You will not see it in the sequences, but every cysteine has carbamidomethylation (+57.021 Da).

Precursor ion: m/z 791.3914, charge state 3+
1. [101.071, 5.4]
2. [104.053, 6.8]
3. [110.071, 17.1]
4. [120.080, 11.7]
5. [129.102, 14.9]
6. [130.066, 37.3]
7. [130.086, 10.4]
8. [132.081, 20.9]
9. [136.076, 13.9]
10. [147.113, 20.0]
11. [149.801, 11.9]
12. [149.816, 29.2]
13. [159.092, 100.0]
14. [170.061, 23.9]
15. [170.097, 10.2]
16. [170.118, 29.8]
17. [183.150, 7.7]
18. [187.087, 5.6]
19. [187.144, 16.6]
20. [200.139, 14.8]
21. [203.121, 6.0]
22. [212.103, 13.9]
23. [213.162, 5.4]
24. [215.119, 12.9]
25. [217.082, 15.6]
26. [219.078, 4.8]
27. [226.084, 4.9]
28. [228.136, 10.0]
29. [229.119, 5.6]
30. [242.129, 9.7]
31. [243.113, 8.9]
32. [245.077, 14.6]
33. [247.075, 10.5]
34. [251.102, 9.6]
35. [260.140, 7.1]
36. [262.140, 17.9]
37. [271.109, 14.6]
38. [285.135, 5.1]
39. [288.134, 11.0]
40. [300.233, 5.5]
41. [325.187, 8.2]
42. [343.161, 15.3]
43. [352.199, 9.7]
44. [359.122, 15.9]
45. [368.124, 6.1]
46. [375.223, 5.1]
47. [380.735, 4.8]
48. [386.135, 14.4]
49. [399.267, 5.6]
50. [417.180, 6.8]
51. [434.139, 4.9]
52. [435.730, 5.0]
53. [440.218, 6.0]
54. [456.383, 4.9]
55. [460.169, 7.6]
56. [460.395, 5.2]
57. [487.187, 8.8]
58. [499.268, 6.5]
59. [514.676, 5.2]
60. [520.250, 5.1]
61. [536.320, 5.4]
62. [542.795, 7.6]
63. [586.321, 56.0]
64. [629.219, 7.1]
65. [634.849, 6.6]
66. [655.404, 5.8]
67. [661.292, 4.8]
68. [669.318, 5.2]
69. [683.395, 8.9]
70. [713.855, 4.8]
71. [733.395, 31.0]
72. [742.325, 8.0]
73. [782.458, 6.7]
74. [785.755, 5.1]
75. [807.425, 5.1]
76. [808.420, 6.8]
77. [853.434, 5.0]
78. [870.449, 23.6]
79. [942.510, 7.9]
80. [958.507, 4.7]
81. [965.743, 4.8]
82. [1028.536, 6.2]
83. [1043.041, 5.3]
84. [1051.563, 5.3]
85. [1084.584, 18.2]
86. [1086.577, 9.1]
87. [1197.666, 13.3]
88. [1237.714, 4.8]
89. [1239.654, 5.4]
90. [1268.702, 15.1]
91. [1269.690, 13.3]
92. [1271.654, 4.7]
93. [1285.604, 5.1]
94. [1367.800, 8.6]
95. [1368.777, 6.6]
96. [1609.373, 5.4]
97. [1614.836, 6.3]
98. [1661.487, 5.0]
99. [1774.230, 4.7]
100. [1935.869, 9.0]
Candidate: WTDENIDMVALK[hydroxyisobutyryl]HFPNIDK (very likely, 90%)
PTMs: hydroxyisobutyrylation on K12
Precursor mass error: +0.2 ppm
Cleavages seen: 11 of 18
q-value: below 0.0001
Peaks accounted for: 104.053 immonium M, 110.071 immonium H, 120.080 immonium F, 129.102 y1-H2O+, 130.086 y1-NH3+, 147.113 y1+, 159.092 immonium W, 260.140 a2+, 262.140 y2+, 288.134 b2+, 325.187 internal-PNI, 343.161 internal-NID, 359.122 internal-DEN, 375.223 y3+, 417.180 internal-DMVA, 435.730 y7++, 440.218 internal-PNID, 460.169 internal-TDEN, 499.268 internal-K[hydroxyisobutyryl]HF, 536.320 internal-ALK[hydroxyisobutyryl]H, 542.795 y8++, 586.321 y5+, 629.219 b5-NH3+, 634.849 y10++, 733.395 y6+, 807.425 y13++, 870.449 y7+, 1084.584 y8+, 1197.666 y9+, 1268.702 y10+

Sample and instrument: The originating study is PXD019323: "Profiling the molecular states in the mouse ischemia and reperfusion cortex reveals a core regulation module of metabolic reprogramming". Sample: Mus musculus. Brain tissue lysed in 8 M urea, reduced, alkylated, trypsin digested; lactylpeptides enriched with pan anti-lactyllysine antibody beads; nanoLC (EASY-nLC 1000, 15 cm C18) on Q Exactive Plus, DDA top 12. Protease used: trypsin. The spectra come from Q Exactive Plus, and fragmentation was by HCD.